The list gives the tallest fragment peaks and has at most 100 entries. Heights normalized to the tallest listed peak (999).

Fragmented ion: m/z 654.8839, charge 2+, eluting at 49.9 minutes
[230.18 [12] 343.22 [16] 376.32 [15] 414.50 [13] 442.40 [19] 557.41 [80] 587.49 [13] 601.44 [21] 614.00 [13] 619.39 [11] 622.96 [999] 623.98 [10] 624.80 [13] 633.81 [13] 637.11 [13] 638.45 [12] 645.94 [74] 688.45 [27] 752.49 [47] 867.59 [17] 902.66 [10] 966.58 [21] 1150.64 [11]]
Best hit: [+229.1629]-LVDTM[+15.9949]AGK[+229.1629]
How sure: firm
Modified residues: a TMT 6/10/11-plex tag on the N-terminus, oxidation on M5 and a TMT 6/10/11-plex tag on K8
Chemical formula: C51[13C]8H103N11[15N]2O17S
Intensity explained: 17%
Bond coverage: 4 of 7
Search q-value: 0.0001
Species: Homo sapiens
Neutral mass: 1307.753 Da
Fragment matches: 376.32 (y1) | 442.40 (b2) | 557.41 (b3) | 645.94 (prec-H2O++) | 752.49 (y5) | 966.58 (y7)

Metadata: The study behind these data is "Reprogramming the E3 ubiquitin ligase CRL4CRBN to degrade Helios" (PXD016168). Organism(s): Homo sapiens. For digestion, trypsin was used. Setup: Orbitrap Fusion Lumos, CID. Expect fragment mass errors of up to 0.5 m/z.